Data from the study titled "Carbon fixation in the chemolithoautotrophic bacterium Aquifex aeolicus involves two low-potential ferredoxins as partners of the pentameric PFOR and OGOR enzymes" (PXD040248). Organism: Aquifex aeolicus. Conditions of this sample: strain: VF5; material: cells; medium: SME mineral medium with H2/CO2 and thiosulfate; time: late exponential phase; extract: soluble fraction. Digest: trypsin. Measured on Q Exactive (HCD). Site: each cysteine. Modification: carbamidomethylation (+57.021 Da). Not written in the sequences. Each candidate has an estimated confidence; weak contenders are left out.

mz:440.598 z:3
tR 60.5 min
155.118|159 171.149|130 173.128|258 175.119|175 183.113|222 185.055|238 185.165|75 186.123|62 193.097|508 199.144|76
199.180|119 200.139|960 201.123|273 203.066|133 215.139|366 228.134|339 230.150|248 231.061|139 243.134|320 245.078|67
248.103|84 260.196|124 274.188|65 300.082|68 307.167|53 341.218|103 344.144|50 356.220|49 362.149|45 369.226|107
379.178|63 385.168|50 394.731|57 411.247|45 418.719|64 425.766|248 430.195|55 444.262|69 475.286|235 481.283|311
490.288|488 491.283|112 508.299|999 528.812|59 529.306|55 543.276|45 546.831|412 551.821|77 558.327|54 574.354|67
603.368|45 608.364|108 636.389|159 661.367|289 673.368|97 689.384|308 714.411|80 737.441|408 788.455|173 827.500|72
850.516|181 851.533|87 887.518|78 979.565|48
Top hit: NLIEITKPHVR
Conf.: secure
Also possible: n/a
Modified residues: none | Calculated monoisotopic mass: 1318.7721 Da | Share of listed intensity explained: 54% | Bond coverage: 10 of 10 | Protein: UDP-N-acetylmuramoyl-tripeptide--D-alanyl-D-alanine ligase (murF, O67002) | Taxon: Aquifex aeolicus | Measured neutral mass: 1318.772 Da | Order not fixed by the main ion series: none
Explained peaks: 175.119 -> y(1), 274.188 -> y(2), 411.247 -> y(3), 508.299 -> y(4), 636.389 -> y(5), 737.441 -> y(6), 369.226 -> y(6)²⁺, 850.516 -> y(7), 425.766 -> y(7)²⁺, 979.565 -> y(8), 490.288 -> y(8)²⁺, 546.831 -> y(9)²⁺, 603.368 -> y(10)²⁺, 228.134 -> b(2), 341.218 -> b(3), 481.283 -> y(8)-H2O²⁺, 200.139 -> a(2), 215.139 -> int IT, 230.150 -> int TK, 243.134 -> int IE, 356.220 -> int LIE